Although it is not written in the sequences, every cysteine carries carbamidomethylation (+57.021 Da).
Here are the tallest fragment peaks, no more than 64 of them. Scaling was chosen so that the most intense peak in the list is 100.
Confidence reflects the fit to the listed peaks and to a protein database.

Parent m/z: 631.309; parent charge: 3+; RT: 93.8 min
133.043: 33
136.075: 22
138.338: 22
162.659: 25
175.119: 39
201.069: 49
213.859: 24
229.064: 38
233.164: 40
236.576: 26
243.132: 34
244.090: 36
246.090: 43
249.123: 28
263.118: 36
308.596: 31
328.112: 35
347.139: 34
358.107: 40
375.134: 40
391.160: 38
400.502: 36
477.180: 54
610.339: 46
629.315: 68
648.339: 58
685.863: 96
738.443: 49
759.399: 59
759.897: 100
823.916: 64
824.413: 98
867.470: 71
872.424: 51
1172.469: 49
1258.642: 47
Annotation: 175.119 is y1, 229.064 is b2-17, 243.132 is internal LE, 244.090 is internal NE, 246.090 is b2, 347.139 is a3, 358.107 is b3-17, 375.134 is b3, 391.160 is internal NEF, 610.339 is y5, 629.315 is y10^2, 685.863 is y11^2, 738.443 is y6, 759.399 is y12^2, 759.897 is y12^2 iso1, 823.916 is y13^2, 824.413 is y13^2 iso1, 867.470 is y7, 872.424 is y14-17^2
Candidate: MNEFLENFEKNAHLR - confident
Chemical formula: C83H126N24O25S
Intensity explained: 63%
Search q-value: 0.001
Protein: Protein NipSnap homolog 3A (NIPSNAP3A, Q9UFN0)
Taxon: Homo sapiens
Residues the ladder does not order: M1-N2, E6-F8, N11-L14

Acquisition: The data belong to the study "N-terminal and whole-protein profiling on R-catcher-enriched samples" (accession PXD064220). The material is from Homo sapiens. Enzyme: trypsin. MS2 spectra: HCD, acquired on Q Exactive.